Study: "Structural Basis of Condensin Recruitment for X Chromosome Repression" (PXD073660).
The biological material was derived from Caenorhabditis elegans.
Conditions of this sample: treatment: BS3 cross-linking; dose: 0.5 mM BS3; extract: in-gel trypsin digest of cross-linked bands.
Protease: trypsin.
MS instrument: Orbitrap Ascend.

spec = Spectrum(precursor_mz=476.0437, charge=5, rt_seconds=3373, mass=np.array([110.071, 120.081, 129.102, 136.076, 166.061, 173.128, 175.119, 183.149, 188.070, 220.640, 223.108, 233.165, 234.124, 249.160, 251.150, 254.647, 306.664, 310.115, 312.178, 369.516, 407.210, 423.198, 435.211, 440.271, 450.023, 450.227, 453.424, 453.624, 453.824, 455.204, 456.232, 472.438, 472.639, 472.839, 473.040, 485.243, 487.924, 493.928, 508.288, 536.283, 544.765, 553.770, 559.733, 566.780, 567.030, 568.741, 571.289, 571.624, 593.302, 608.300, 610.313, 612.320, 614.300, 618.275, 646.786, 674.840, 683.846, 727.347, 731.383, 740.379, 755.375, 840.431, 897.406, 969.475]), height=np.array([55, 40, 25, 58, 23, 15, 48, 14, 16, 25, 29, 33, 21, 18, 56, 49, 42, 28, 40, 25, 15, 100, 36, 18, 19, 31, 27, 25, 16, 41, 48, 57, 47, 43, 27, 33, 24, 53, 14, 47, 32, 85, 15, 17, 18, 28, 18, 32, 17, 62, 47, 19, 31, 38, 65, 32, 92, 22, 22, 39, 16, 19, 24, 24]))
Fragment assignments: 110.071: immonium H | 120.081: immonium F | 136.076: immonium Y | 175.119: y1 | 220.640: y3^2 | 251.150: b2 | 306.664: y5^2 | 310.115: internal HGD | 312.178: y2 | 369.516: y9^3 | 407.210: y10^3 | 423.198: b4 | 440.271: y3 | 453.424: y19^5 | 453.624: y19^5+i | 453.824: y19^5+2i | 456.232: y11^3 | 472.438: precursor-H2O^5 | 472.639: precursor-NH3^5 | 472.839: precursor-NH3^5+i | 473.040: precursor-NH3^5+2i | 485.243: y8^2 | 493.928: y12^3 | 508.288: a5 | 536.283: b5 | 544.765: y9-H2O^2 | 553.770: y9^2 | 571.289: y14^3 | 571.624: y14^3+i | 610.313: y10^2 | 612.320: y5 | 614.300: y15^3 | 674.840: y11-H2O^2 | 683.846: y11^2 | 727.347: y6 | 731.383: y12-H2O^2 | 840.431: y7 | 897.406: b8 | 969.475: y8
Shortlist:
1. IHGDLES(-18.01)YIFLHELDGDKHR	uncertain, 50%
2. IHGDLE(-18.01)SYIFLHELDGDKHR	outside chance, 35%
The site of the modification is ambiguous.
Measured neutral mass: 2375.182 Da